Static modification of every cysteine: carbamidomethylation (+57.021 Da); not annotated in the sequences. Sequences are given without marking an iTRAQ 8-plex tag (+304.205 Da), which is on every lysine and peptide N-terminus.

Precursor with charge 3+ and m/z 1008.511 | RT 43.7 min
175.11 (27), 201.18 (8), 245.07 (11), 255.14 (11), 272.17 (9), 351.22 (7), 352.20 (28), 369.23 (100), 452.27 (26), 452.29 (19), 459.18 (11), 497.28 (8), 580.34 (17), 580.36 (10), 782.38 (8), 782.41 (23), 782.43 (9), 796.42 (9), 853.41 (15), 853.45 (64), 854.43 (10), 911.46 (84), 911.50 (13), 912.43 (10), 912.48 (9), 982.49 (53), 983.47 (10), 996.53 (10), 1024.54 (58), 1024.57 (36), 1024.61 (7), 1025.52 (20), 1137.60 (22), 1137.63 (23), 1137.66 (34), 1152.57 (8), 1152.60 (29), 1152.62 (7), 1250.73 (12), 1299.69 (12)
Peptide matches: {"FQSDELLLDDDEFGLEGGNQQPPR": "90%"}
Modified residues: only the fixed ones
Formula: C124[13C]7H199N34[15N]O47
Theoretical neutral mass: 3022.4463 Da
Matched intensity: 47%
Cleavages seen: 11 of 23
Measured neutral mass: 3022.511 Da
Residues whose order the peaks leave open: S3-D4, L8-F13, G14-G17, G18-Q20, P23-R24
Explained peaks: {"369.23": "y3", "911.46": "b5", "1024.54": "b6", "352.20": "y3-NH3", "452.27": "b1", "782.41": "b4", "1137.60": "b7", "580.34": "b2", "255.14": "y2-NH3", "996.53": "a6", "272.17": "y2", "796.42": "y7", "497.28": "y4", "1152.57": "y11", "351.22": "y3-H2O"}

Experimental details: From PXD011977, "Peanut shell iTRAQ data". Sample source (organism): Arachis hypogaea. Proteins were cut into peptides with trypsin. Mass spectrometer used: TripleTOF 5600.